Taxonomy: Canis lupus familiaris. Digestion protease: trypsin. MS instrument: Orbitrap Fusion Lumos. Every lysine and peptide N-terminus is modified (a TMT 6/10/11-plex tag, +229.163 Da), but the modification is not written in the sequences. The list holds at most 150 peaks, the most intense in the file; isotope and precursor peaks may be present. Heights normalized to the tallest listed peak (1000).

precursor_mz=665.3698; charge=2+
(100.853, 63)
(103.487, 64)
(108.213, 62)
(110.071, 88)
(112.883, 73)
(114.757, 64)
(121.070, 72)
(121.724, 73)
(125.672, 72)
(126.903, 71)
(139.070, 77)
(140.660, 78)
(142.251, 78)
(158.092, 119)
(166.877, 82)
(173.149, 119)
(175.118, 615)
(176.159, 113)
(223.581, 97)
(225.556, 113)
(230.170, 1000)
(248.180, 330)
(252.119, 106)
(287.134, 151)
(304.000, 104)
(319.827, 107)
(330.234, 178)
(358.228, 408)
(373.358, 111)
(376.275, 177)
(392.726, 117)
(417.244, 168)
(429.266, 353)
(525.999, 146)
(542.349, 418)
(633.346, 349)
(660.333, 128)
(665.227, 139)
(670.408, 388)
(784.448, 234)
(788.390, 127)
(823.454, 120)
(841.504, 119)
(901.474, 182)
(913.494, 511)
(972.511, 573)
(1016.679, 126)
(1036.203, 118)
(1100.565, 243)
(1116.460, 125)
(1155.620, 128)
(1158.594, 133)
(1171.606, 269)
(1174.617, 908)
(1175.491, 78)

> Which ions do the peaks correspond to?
{"158.092": "y1-NH3", "175.118": "y1", "230.170": "tag ion", "287.134": "y2-NH3", "330.234": "a1", "358.228": "b1", "417.244": "y3", "429.266": "b2", "542.349": "b3", "660.333": "y5", "670.408": "b4", "784.448": "b5", "788.390": "y6", "901.474": "y7", "913.494": "b6", "972.511": "y8", "1155.620": "b8"}

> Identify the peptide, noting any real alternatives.
QALQNELER
Reliability: 0.99
Alternatives: none close